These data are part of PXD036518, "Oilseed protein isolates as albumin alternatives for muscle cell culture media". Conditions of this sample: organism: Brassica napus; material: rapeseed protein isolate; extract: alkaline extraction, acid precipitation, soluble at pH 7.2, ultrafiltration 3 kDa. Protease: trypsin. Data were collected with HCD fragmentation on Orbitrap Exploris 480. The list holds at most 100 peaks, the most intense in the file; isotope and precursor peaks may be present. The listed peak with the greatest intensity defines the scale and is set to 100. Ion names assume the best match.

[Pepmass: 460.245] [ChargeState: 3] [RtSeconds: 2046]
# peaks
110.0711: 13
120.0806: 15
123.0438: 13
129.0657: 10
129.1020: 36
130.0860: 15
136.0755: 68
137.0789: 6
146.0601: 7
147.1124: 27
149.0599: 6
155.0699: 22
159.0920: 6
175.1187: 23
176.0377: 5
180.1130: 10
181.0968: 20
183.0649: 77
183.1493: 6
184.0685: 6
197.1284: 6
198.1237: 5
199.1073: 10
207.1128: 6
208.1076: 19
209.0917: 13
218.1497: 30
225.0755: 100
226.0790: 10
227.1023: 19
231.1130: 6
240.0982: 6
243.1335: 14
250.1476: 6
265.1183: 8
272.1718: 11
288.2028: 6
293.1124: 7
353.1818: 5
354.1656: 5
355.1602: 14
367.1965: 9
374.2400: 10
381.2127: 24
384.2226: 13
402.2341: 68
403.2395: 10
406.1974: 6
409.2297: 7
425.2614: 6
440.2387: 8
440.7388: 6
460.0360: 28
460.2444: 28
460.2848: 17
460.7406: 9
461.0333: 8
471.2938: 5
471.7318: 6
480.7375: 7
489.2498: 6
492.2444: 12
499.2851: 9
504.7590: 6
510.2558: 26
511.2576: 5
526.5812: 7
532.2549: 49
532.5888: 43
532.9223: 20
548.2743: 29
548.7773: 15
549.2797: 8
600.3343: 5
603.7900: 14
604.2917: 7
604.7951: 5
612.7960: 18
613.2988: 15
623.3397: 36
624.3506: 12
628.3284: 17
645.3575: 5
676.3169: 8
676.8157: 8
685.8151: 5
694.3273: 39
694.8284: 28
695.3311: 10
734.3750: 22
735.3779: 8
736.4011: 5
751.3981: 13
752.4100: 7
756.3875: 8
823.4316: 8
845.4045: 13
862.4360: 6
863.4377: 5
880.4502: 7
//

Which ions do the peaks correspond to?
b4	402.2341
imm(Y)	136.0755
y5	623.3397
y1-H2O	129.1020
y2	218.1497
precursor³⁺	460.2444
y1	147.1124
y4	510.2558
y3	381.2127
y6-NH3	734.3750
b6	628.3284
y1-NH3	130.0860
int. PEQ	355.1602
y6	751.3981
b4-H2O	384.2226
y4-H2O	492.2444
b2-NH3	199.1073
b4 13C	403.2395
a4	374.2400
b5	499.2851
y6-H2O²⁺	367.1965
y6-NH3 13C	735.3779
b7	756.3875
y8-NH3²⁺	480.7375
b5²⁺	250.1476
int. LEY	406.1974
y8²⁺	489.2498
imm(Y) 13C	137.0789
y7-H2O	862.4360
y4 13C	511.2576
a5	471.2938
a6	600.3343
y7-H2O 13C	863.4377
b2-H2O	198.1237

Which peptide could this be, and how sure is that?
KSSVPEQLEYAK, high, 99%

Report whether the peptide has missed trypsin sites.
Cleavage was missed after K1, for a total of 1.